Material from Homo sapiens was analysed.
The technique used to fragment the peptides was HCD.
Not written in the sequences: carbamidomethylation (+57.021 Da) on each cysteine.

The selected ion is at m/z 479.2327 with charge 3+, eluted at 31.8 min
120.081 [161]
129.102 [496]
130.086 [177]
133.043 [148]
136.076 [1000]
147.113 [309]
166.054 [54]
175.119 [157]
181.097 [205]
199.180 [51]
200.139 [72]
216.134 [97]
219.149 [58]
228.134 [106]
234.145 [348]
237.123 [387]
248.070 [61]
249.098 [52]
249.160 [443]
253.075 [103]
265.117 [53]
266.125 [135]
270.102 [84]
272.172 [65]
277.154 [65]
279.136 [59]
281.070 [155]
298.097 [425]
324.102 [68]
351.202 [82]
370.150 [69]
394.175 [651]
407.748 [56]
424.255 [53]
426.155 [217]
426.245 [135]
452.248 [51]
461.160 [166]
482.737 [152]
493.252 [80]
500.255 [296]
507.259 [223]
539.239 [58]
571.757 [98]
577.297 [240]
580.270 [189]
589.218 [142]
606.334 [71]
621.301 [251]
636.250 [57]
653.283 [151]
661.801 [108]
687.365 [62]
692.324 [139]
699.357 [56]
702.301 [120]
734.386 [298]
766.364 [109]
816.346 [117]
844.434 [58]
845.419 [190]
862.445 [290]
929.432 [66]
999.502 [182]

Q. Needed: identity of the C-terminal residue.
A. K (lysine).

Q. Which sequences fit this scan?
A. LYCHQLNICSK, 0.99

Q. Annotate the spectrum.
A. 129.102 (y1-H2O), 130.086 (y1-NH3), 133.043 (immonium C(cam)), 136.076 (immonium Y), 147.113 (y1), 200.139 (int. LN-CO), 216.134 (y2-H2O), 228.134 (int. LN), 234.145 (y2), 248.070 (int. CS), 249.160 (a2), 266.125 (int. HQ), 270.102 (int. CH-CO), 277.154 (b2), 298.097 (int. CH), 324.102 (int. YC), 394.175 (y3), 426.155 (int. CHQ), 461.160 (int. YCH), 493.252 (int. HQLN), 500.255 (y8++), 507.259 (y4), 539.239 (int. CHQL), 571.757 (y9-NH3++), 580.270 (y9++), 589.218 (int. YCHQ), 621.301 (y5), 653.283 (y10-NH3++), 661.801 (y10++), 702.301 (b5), 734.386 (y6), 844.434 (y7-H2O), 845.419 (y7-NH3), 862.445 (y7), 929.432 (b7), 999.502 (y8)

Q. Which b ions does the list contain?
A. b2, b5 and b7.